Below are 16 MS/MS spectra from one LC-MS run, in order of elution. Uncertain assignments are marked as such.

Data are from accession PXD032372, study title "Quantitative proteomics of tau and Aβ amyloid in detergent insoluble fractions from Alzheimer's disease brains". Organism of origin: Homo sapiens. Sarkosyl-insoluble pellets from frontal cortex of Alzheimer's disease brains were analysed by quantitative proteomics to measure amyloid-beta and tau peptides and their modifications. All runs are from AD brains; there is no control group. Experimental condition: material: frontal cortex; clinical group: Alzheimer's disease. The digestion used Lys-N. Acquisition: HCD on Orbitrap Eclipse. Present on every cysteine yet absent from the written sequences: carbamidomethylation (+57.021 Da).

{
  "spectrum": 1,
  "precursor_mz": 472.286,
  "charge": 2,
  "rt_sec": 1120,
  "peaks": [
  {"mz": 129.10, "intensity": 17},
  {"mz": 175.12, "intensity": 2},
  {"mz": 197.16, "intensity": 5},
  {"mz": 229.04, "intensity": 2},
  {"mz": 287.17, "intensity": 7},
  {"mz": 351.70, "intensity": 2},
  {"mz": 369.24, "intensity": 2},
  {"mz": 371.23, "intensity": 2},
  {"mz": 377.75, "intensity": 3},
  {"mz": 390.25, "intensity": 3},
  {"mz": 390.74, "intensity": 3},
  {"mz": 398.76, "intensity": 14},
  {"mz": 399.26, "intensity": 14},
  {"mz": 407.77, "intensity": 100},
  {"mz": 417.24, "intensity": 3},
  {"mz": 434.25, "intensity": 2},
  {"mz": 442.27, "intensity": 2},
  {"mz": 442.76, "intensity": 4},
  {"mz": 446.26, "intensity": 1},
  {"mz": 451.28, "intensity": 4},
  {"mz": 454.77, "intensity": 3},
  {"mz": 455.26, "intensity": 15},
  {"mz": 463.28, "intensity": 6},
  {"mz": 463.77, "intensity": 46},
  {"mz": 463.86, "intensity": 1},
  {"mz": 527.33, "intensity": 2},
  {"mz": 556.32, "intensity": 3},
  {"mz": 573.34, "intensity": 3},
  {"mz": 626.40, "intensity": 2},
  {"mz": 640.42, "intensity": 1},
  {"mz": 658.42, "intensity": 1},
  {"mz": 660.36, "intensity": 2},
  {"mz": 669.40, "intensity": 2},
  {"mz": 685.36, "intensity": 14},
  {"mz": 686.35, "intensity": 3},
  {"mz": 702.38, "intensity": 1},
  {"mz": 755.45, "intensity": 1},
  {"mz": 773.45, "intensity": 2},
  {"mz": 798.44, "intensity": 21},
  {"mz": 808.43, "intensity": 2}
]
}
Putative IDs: {"KLERLRE": 0.95}
Identified fragments:
* 417.24 = y3
* 573.34 = y4
* 287.17 = y4^2+
* 702.38 = y5
* 351.70 = y5^2+
* 371.23 = b3
* 527.33 = b4
* 398.76 = b6^2+
* 556.32 = y4-17
* 685.36 = y5-17
* 798.44 = y6-17
* 390.25 = b6-17^2+
* 463.28 = p-18^2+
* 463.77 = p-17^2+

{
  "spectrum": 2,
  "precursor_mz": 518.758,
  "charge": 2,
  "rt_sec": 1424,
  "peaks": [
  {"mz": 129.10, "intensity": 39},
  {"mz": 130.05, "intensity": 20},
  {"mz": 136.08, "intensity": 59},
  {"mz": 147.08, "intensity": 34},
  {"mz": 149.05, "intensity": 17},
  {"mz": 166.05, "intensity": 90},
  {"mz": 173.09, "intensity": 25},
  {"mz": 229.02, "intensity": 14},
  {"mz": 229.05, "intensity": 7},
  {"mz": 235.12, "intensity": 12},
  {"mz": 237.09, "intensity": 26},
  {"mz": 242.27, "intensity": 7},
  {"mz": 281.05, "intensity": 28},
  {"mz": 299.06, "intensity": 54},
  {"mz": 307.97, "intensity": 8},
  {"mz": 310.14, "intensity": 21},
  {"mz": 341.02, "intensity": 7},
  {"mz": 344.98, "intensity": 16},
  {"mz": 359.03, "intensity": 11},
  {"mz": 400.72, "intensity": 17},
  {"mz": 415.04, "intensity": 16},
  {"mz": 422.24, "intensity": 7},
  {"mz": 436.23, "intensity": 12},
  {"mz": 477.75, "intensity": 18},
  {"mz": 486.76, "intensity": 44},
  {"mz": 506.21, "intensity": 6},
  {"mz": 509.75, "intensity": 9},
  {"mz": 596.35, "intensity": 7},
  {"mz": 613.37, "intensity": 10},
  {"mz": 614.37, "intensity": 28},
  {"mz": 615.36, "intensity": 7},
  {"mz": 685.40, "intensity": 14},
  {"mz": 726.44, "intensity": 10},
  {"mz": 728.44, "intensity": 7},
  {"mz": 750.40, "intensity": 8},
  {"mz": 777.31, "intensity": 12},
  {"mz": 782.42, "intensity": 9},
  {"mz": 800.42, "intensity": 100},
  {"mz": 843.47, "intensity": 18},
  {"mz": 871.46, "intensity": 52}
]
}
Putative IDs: {"KRLTDADAM[+15.9949]": 0.90}
Identified fragments:
* 166.05 = y1
* 237.09 = y2
* 614.37 = b5
* 685.40 = b6
* 800.42 = b7
* 400.72 = b7^2+
* 871.46 = b8
* 436.23 = b8^2+
* 173.09 = y2-64
* 596.35 = b5-18
* 782.42 = b7-18
* 843.47 = a8
* 486.76 = p-64^2+
* 509.75 = p-18^2+

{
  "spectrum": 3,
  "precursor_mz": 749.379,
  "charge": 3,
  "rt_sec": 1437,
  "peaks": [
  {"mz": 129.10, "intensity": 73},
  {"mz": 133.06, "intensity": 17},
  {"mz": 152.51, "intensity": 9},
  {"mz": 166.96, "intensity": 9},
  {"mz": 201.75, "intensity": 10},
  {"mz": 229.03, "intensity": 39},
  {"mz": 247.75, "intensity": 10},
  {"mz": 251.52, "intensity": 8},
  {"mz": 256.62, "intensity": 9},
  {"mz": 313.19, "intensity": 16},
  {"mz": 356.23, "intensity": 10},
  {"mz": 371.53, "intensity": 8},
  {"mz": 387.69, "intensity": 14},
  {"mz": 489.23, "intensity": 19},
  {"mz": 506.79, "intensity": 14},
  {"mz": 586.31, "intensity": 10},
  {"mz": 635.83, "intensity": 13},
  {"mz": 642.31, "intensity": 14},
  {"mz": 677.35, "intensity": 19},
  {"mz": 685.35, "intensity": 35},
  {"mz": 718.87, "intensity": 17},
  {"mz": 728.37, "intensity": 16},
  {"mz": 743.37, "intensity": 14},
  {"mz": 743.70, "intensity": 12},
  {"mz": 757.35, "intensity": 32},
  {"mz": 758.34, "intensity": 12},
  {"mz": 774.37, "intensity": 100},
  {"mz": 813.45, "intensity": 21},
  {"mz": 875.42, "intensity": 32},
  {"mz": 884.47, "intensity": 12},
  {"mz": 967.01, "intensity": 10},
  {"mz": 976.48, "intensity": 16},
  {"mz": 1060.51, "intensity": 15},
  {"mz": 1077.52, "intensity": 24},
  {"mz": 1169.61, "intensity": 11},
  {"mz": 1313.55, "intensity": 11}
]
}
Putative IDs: {"KADSSPVKAGVETTTPSKQSNN": 0.90}
Identified fragments:
* 133.06 = y1
* 774.37 = y7
* 387.69 = y7^2+
* 875.42 = y8
* 976.48 = y9
* 1077.52 = y10
* 489.23 = b5
* 685.35 = b7
* 813.45 = b8
* 884.47 = b9
* 1169.61 = b12
* 635.83 = b13^2+
* 757.35 = y7-17
* 677.35 = b14-18^2+
* 728.37 = b15-17^2+
* 743.37 = p-18^3+
* 743.70 = p-17^3+
* 356.23 = int. VKAG

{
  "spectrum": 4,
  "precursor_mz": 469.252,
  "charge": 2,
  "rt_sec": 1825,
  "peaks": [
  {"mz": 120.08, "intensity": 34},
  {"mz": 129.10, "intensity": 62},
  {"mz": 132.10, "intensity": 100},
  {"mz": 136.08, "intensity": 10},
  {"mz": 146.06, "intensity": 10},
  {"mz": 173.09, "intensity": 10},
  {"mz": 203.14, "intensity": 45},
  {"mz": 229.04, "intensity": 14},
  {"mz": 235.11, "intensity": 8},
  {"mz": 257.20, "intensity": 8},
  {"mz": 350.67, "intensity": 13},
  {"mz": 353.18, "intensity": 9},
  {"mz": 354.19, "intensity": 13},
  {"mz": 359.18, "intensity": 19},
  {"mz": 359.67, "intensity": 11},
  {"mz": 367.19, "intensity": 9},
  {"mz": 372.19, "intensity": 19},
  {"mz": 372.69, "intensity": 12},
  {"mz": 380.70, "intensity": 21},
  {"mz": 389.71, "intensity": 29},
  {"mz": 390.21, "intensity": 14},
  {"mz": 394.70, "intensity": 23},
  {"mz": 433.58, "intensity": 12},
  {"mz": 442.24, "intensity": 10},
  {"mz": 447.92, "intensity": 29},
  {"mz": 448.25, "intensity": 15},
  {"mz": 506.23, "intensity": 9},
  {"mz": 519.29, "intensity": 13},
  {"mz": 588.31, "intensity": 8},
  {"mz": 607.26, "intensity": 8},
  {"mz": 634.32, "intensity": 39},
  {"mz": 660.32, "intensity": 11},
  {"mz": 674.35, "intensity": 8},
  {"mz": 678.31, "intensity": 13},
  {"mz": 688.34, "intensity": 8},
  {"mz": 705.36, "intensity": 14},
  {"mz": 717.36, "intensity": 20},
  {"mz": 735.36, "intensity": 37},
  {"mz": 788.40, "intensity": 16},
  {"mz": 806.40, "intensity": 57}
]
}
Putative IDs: {"KKDFDTAL": 0.95}
Identified fragments:
* 132.10 = y1
* 203.14 = y2
* 257.20 = b2
* 519.29 = b4
* 634.32 = b5
* 735.36 = b6
* 806.40 = b7
* 717.36 = b6-18
* 359.18 = b6-18^2+
* 359.67 = b6-17^2+
* 394.70 = b7-18^2+
* 173.09 = int. TA
* 506.23 = int. KDFD
* 120.08 = F immonium

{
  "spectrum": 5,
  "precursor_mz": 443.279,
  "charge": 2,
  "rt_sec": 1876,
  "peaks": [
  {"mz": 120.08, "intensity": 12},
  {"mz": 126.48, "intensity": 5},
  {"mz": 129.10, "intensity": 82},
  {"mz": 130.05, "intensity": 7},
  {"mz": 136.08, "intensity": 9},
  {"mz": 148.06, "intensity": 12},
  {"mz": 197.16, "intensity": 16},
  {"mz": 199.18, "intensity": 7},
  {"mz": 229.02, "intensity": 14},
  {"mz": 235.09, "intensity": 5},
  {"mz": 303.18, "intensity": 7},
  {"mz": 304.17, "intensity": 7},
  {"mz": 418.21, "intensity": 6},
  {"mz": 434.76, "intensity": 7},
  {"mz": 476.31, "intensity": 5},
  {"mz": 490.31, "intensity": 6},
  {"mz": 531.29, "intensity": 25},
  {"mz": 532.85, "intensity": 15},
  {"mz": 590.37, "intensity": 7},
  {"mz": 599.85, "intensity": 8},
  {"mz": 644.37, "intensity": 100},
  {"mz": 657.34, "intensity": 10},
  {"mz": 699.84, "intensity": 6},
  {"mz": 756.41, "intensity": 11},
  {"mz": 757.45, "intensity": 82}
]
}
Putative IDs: {"KLLLDRGA": 0.99}
Identified fragments:
* 303.18 = y3
* 531.29 = y5
* 644.37 = y6
* 757.45 = y7
* 434.76 = p-17^2+

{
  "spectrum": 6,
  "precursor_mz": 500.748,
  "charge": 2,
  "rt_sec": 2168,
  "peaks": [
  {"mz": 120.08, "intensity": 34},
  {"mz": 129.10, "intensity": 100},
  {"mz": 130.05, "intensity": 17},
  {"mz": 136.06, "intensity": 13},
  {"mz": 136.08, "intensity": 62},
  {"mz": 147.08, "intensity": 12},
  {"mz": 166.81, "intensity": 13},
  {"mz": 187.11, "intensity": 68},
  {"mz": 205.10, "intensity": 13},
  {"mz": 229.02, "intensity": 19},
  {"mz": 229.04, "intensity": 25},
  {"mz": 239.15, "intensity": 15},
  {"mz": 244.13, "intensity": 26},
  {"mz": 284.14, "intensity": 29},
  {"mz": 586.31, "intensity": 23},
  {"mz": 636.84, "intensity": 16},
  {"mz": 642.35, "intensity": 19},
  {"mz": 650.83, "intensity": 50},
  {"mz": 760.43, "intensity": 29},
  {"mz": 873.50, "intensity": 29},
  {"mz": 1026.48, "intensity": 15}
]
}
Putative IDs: no reliable match

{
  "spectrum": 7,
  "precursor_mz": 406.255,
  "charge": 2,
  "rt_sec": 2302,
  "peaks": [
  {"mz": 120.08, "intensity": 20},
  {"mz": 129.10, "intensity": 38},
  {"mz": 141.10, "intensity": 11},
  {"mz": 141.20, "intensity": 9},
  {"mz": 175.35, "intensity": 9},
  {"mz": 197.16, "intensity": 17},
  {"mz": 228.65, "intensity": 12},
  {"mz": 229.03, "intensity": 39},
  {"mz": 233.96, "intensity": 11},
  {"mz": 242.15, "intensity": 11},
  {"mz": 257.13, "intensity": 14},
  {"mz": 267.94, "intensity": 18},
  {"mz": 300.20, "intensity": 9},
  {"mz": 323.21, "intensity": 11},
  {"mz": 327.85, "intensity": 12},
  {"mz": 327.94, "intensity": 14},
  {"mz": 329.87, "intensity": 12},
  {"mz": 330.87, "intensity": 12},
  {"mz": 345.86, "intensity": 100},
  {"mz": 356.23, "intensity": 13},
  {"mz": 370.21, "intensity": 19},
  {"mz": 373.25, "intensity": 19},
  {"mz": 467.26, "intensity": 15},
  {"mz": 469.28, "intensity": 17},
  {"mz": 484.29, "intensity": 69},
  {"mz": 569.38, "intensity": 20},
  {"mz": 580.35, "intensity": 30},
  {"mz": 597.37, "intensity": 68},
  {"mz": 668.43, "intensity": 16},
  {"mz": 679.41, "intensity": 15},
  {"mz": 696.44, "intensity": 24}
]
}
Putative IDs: {"KVQQLVP": 0.70}
Identified fragments:
* 356.23 = b3
* 484.29 = b4
* 597.37 = b5
* 696.44 = b6
* 467.26 = b4-17
* 580.35 = b5-17
* 679.41 = b6-17
* 569.38 = a5
* 370.21 = int. QQL
* 469.28 = int. VQQL

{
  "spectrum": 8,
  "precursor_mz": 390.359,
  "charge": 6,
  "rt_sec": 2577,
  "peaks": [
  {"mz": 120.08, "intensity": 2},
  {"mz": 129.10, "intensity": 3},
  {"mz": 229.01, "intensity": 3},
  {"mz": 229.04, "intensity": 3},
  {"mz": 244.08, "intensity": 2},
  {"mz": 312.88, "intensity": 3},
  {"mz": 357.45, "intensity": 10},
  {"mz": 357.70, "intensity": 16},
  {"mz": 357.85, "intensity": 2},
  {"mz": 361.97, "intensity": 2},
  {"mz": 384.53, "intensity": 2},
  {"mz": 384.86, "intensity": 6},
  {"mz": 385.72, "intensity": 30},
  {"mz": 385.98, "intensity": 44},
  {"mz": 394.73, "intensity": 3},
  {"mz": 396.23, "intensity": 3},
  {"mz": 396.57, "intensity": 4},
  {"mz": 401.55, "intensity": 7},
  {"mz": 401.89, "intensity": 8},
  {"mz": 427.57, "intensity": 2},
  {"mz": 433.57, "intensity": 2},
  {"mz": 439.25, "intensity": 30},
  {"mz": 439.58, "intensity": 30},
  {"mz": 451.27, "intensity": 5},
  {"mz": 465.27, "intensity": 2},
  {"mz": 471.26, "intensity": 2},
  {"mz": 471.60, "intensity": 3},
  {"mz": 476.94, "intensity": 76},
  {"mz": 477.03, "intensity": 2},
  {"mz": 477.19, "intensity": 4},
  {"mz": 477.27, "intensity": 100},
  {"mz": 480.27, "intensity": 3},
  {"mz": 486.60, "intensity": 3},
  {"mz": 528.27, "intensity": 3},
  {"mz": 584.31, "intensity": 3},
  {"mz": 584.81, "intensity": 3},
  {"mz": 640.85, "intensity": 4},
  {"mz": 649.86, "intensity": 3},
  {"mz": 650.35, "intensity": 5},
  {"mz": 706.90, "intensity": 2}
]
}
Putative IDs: not identified

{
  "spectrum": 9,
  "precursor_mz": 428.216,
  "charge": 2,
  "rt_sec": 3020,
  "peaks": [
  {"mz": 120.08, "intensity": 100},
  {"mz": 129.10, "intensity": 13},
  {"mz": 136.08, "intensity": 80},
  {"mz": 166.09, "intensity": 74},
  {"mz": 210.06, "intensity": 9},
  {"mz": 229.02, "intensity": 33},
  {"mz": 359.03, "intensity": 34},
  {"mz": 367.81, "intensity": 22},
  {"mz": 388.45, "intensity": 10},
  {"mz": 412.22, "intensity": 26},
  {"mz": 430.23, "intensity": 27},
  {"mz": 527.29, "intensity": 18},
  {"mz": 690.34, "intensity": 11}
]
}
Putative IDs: {"KDVSPYF": 0.75}
Identified fragments:
* 166.09 = y1
* 430.23 = b4
* 527.29 = b5
* 690.34 = b6
* 412.22 = b4-18
* 120.08 = F immonium
* 136.08 = Y immonium

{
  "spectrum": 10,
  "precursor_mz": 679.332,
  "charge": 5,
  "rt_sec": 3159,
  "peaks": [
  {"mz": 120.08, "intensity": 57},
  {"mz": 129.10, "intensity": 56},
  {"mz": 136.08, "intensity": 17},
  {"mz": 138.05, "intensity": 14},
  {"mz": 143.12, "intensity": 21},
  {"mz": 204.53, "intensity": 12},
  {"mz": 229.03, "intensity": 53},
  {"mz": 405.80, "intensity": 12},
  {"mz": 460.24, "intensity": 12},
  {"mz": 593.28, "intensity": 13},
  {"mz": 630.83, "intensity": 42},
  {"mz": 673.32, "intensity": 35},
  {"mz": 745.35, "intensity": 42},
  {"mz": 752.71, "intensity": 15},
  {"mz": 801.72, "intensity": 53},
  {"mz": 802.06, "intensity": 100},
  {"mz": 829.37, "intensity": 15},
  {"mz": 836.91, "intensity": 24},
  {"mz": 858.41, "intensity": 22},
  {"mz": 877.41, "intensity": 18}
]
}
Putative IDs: no reliable match

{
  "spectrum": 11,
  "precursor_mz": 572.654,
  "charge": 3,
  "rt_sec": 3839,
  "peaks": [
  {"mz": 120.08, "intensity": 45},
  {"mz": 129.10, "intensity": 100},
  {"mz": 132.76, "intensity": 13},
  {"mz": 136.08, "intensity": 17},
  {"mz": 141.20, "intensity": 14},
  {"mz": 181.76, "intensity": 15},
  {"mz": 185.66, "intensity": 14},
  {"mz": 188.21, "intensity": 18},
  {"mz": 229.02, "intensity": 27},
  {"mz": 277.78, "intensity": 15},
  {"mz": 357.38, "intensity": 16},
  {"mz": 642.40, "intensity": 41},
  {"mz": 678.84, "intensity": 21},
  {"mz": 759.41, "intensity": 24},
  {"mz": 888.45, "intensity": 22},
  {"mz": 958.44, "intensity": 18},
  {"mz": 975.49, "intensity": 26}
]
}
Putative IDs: {"KLWTLVSEQTRVNAA": 0.90}
Identified fragments:
* 759.41 = y7
* 888.45 = y8
* 975.49 = y9
* 642.40 = b5

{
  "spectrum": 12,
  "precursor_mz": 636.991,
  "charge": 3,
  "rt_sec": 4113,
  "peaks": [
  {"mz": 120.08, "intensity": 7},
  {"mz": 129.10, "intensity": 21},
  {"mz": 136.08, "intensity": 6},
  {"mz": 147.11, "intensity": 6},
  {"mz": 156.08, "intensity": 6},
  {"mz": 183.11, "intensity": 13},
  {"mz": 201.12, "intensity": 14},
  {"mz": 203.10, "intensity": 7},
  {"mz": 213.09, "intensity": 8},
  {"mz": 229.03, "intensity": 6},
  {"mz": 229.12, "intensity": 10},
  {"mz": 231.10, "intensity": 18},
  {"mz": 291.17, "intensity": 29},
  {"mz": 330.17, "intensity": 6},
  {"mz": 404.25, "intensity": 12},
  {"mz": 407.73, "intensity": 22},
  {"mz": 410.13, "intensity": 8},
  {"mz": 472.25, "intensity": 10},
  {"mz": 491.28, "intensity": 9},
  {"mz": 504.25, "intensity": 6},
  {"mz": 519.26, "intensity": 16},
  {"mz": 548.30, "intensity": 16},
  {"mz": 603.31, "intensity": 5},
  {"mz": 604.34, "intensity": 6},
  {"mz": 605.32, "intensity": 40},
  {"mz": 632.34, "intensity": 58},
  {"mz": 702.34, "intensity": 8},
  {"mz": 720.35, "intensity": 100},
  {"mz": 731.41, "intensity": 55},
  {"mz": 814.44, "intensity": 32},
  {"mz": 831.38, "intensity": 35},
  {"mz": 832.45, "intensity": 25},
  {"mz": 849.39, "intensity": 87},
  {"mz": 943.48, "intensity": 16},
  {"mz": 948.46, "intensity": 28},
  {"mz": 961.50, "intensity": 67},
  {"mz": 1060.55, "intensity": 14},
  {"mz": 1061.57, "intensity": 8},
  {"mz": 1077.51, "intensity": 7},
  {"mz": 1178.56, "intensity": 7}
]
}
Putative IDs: not identified

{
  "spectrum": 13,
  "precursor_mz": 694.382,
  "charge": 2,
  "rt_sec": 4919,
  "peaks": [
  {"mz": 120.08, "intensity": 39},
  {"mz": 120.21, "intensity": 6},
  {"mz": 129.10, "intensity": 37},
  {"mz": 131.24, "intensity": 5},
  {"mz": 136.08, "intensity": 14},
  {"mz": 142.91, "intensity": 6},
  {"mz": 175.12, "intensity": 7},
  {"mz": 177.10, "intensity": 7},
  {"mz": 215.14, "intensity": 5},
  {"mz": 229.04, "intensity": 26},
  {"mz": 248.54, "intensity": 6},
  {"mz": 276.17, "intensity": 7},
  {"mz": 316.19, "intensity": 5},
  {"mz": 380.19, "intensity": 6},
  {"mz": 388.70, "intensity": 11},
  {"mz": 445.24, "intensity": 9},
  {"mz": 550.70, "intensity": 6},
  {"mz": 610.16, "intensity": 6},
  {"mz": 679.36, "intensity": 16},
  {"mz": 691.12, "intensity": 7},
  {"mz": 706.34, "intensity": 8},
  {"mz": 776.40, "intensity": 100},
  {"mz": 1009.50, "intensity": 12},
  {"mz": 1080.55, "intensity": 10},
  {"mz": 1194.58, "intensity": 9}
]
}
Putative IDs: unidentified

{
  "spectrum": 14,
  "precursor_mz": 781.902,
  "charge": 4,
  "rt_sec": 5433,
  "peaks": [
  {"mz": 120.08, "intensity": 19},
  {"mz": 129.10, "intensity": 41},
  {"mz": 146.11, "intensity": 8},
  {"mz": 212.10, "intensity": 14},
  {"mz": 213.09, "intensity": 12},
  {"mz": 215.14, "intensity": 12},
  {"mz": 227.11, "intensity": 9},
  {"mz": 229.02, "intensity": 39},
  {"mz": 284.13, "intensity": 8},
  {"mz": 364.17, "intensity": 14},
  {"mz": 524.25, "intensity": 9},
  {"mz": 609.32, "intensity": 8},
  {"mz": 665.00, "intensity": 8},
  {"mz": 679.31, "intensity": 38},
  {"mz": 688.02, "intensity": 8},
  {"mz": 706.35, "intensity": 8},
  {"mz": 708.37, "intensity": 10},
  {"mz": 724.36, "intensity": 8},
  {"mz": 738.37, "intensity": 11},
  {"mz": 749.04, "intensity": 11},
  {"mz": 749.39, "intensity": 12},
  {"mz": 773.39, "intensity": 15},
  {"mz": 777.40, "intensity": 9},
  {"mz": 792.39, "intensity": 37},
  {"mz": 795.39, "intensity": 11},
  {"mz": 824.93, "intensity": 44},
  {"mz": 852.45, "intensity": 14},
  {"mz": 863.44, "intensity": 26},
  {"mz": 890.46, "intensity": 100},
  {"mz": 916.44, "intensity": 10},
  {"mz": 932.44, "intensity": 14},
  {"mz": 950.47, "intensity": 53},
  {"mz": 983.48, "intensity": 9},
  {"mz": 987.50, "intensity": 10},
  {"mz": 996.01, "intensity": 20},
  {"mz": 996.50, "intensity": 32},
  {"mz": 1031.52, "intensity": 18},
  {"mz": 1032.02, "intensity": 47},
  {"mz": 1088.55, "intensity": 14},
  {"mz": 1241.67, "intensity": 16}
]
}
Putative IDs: {"KKVADALTNAVAHVDDMPNALSALSDLHAH": 0.90}
Identified fragments:
* 227.11 = y2
* 364.17 = y3
* 679.31 = y6
* 792.39 = y7
* 863.44 = y8
* 950.47 = y9
* 129.10 = b2^2+
* 824.93 = b16^2+
* 890.46 = b17^2+
* 996.01 = b19^2+
* 1031.52 = b20^2+
* 688.02 = b20^3+
* 987.50 = b19-17^2+
* 777.40 = p-18^4+
* 212.10 = int. PN
* 215.14 = int. LT

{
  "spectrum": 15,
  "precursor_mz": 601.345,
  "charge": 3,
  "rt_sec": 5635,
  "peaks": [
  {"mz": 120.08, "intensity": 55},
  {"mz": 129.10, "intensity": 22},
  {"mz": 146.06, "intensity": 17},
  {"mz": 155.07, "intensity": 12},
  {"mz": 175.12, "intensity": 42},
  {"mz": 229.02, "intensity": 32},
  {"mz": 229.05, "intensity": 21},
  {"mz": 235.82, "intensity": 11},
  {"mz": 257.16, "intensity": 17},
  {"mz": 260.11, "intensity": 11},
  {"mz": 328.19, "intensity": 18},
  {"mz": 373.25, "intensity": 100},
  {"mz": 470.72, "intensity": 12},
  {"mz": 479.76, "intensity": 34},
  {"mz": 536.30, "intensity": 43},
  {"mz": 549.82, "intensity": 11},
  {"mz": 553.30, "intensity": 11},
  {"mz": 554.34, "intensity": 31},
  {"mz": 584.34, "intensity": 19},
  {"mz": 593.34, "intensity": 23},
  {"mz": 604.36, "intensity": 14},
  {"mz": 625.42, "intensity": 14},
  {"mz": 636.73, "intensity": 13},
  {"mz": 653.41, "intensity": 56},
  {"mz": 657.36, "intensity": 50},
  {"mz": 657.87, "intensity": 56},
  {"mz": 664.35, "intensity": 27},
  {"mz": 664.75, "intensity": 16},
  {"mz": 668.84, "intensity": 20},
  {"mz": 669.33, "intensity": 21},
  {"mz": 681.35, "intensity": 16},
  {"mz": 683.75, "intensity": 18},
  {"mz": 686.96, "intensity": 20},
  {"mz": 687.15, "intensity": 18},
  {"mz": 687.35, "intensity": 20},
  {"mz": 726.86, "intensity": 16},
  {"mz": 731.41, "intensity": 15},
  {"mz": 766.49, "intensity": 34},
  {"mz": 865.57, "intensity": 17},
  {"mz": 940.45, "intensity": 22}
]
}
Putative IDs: {"KPQIHPQEIIEFPIL": 0.85}
Identified fragments:
* 604.36 = b5
* 479.76 = b8^2+
* 536.30 = b9^2+
* 657.36 = b11^2+
* 120.08 = F immonium
* 657.87 = b11^2+ isotope

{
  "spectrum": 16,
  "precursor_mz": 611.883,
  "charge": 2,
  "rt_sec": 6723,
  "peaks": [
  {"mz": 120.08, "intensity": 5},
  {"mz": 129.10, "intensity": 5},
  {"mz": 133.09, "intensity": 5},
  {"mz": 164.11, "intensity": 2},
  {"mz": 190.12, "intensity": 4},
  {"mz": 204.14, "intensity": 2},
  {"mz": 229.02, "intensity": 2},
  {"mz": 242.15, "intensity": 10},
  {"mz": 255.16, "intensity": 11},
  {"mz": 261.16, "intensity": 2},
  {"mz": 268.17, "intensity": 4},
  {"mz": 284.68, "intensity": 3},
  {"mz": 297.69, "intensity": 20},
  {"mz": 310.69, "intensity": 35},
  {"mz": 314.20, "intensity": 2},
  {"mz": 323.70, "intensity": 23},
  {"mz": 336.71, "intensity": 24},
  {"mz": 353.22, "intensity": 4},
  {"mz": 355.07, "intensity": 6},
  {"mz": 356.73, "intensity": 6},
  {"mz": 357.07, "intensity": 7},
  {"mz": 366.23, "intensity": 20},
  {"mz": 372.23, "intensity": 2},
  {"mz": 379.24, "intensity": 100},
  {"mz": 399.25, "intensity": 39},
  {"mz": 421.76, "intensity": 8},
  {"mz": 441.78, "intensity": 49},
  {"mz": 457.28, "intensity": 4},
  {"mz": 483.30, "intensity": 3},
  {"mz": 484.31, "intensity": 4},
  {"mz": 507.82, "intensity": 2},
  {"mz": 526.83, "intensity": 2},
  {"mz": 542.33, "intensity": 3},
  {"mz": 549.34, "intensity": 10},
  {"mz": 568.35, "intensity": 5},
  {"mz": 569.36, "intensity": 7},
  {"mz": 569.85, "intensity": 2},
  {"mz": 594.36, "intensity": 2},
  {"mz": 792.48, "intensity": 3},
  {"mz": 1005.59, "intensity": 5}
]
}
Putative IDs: unassigned